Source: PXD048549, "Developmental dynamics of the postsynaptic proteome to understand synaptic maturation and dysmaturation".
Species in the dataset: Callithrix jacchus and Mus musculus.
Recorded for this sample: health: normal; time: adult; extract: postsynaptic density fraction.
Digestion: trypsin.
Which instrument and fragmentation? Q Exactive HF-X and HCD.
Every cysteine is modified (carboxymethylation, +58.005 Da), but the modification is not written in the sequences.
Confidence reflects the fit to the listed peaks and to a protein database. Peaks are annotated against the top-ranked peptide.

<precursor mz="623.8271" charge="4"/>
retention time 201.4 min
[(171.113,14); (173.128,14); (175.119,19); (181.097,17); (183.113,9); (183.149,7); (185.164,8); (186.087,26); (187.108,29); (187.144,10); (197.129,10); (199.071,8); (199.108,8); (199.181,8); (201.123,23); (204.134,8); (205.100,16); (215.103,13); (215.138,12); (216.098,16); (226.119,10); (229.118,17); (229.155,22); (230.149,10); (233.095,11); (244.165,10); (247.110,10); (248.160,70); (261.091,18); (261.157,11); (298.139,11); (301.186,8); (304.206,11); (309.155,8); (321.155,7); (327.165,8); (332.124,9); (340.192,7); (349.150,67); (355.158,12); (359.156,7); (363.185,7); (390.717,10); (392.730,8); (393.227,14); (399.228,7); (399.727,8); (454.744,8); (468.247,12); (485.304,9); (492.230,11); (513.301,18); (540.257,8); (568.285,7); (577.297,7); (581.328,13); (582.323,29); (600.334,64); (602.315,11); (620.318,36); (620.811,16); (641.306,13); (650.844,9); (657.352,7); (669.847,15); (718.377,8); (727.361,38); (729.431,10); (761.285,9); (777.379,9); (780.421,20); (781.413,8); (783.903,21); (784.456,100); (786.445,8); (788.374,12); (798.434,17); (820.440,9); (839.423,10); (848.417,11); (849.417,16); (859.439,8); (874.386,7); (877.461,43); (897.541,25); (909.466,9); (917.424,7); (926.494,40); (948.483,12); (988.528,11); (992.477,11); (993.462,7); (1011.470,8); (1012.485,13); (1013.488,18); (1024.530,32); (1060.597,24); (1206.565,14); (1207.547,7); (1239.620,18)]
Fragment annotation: 199.108 [b4-NH3++], 230.149 [y2-H2O], 248.160 [y2], 309.155 [internal PTQ-H2O], 327.165 [internal PTQ], 340.192 [b7-H2O++], 359.156 [internal GDVS], 363.185 [y3], 390.717 [b8-H2O++], 454.744 [b9-H2O++], 485.304 [a5], 492.230 [y4], 513.301 [b5], 568.285 [y10-NH3++], 582.323 [b6-H2O], 600.334 [b6], 602.315 [y5-H2O], 620.318 [y5], 669.847 [y12++], 727.361 [y13++], 780.421 [b8-H2O], 781.413 [b8-NH3], 783.903 [y14++], 798.434 [b8], 820.440 [y7], 839.423 [y15-NH3++], 877.461 [y8], 909.466 [b9-NH3], 926.494 [b9], 1024.530 [y9], 1239.620 [y11]
Possible peptides: {"KLGDVSPTQIDVSQFGSLKEDTK": "99%"}
Modified residues: none | Theoretical neutral mass: 2491.2806 Da | Error: -0.5 ppm | Intensity explained: 38% | Bonds covered: 14 of 22 | From protein: Microtubule associated protein 1B (MAP1B, F6RH40) | Residues: 1368-1390 | Measured neutral mass: 2491.279 Da | Stretches of unproven order: K1-V5, P7-T8, S13-Q14, S17-L18, T22-K23
Likely interfering peptide: NAYLPQELLGK (2+), giving 186.087 [b2], 204.134 [y2], 349.150 [b3], 784.456 [y7], 897.541 [y8], 1060.597 [y9]